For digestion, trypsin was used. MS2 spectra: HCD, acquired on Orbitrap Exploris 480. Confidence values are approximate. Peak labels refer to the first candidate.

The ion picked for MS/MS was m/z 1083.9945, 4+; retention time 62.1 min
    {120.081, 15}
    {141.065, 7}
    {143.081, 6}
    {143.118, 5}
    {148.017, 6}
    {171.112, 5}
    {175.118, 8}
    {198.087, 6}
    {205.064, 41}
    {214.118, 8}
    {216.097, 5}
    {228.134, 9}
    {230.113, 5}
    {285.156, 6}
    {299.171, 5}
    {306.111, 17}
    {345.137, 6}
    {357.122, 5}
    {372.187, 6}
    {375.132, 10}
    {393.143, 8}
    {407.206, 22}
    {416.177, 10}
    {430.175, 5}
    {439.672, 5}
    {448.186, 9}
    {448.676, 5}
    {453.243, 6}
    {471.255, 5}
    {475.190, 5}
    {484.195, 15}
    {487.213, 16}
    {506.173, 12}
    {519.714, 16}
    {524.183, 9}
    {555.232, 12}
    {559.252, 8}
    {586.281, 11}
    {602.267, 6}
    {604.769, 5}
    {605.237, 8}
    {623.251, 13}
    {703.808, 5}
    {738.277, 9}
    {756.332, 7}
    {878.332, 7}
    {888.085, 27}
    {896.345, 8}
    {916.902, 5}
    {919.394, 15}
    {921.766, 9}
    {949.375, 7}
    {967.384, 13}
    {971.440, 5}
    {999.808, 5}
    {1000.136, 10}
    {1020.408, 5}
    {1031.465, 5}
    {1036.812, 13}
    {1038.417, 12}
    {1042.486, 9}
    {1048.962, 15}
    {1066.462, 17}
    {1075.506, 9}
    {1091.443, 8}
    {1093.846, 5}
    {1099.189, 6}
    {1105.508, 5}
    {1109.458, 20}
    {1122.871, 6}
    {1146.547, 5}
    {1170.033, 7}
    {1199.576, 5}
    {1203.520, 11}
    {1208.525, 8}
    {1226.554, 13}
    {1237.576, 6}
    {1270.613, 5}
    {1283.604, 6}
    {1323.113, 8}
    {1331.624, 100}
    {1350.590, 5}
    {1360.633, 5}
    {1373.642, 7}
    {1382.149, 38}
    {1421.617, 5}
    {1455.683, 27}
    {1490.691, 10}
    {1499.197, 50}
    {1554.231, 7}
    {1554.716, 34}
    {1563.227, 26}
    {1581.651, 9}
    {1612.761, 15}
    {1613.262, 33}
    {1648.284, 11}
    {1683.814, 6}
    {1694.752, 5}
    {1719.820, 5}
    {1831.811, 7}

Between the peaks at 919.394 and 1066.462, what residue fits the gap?
Difference 147.068, in line with phenylalanine (F) (residue mass 147.068).

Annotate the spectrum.
- imm F, 120.08
- b2-CH4SO, 141.07
- internal-AA, 143.08
- internal-AV-CO, 143.12
- internal-AV, 171.11
- y1, 175.12
- internal-QS-H2O, 198.09
- b2, 205.06
- internal-AAA, 214.12
- internal-QS, 216.10
- internal-VQ, 228.13
- internal-SAA, 230.11
- internal-AAAA, 285.16
- internal-AVQ, 299.17
- b3, 306.11
- internal-DSAA, 345.14
- b4-H2O, 375.13
- b4, 393.14
- y3, 407.21
- internal-PINQ, 453.24
- b5-H2O, 506.17
- b5, 524.18
- b6-CH4SO, 559.25
- y9^2, 602.27
- b6-H2O, 605.24
- b6, 623.25
- b7, 738.28
- y6, 756.33
- b9-H2O, 878.33
- y21^3, 888.09
- b9, 896.35
- y7, 919.39
- y22^3, 921.77
- b10-H2O, 949.38
- b10, 967.38
- y24^3, 999.81
- y24^3 M+1, 1000.14
- b11-H2O, 1020.41
- b11, 1038.42
- y25^3, 1042.49
- y16^2, 1048.96
- y8, 1066.46
- y26^3, 1075.51
- b12-H2O, 1091.44
- y27^3, 1099.19
- y17^2, 1105.51
- b12, 1109.46
- y28^3, 1122.87
- y29^3, 1146.55
- y9, 1203.52
- b13, 1208.53
- y19^2, 1226.55
- y32^3, 1237.58
- y21-NH3^2, 1323.11
- y21^2, 1331.62
- y10, 1350.59
- y22-NH3^2, 1373.64
- y22^2, 1382.15
- y11, 1421.62
- y23^2, 1455.68
- y24-NH3^2, 1490.69
- y24^2, 1499.20
- y25-H2O^2, 1554.23
- y25-NH3^2, 1554.72
- y25^2, 1563.23
- y12, 1581.65
- y26^2, 1612.76
- y26^2 M+1, 1613.26
- y27^2, 1648.28
- y13, 1694.75
- y14, 1831.81

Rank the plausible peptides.
#1 M(+15.99)GTSMVDSAAAAVQSFTPINQIHQHLC(+57.02)AFHFYAYDMTR	0.99

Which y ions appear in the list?
y1, y3, y6, y7, y8, y9, y10, y11, y12, y13, y14, y16, y17, y19, y21, y22, y23, y24, y25, y26, y27, y28, y29 and y32.

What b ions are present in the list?
b2, b3, b4, b5, b6, b7, b9, b10, b11, b12 and b13.

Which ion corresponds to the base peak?
The peak at m/z 1331.624 is assigned to y21^2, which represents the last 21 residues (PINQIHQHLCAFHFYAYDMTR), charge 2+.